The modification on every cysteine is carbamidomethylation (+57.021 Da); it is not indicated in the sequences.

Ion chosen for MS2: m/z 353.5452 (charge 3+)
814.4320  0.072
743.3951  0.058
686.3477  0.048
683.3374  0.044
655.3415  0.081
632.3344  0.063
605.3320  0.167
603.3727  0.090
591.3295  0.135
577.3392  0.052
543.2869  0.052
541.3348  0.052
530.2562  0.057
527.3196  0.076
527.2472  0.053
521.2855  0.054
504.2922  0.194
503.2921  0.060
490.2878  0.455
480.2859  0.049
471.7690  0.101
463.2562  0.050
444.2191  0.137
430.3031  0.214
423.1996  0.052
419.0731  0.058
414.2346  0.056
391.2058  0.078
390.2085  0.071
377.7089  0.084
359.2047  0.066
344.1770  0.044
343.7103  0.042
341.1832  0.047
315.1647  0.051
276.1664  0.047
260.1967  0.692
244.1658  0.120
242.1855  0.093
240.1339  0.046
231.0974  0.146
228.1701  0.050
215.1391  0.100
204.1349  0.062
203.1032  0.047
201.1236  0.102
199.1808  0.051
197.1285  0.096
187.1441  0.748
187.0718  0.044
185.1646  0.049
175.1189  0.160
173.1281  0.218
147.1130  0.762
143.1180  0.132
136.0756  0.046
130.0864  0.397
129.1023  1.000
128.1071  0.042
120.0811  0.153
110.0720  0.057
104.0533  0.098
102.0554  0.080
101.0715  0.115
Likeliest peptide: VKADTNGIIK (prob. 99%)
Elemental formula: C46H83N13O15
Theoretical neutral mass: 1057.6132 Da
Precursor mass error: +0.6 ppm
Organism: Homo sapiens
Measured neutral mass: 1057.614 Da
What each peak is: 129.1023 is y1-18, 130.0864 is y1-17, 147.1130 is y1, 187.1441 is y3(2+), 228.1701 is b2, 242.1855 is y2-18, 260.1967 is y2, 315.1647 is b6(2+), 414.2346 is b4, 430.3031 is y4, 471.7690 is y9-17(2+), 527.3196 is y5-17, 686.3477 is b7, 743.3951 is y7-17, 814.4320 is y8-17

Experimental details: Taxon: Homo sapiens. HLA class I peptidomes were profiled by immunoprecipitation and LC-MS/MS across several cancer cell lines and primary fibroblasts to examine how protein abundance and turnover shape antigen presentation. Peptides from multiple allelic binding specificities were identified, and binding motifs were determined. Conditions of this sample: strain: HCC1143; material: cells; extract: HLA class I bound peptides (immunoprecipitation); method: Q Exactive. For these spectra the fragmentation method was HCD.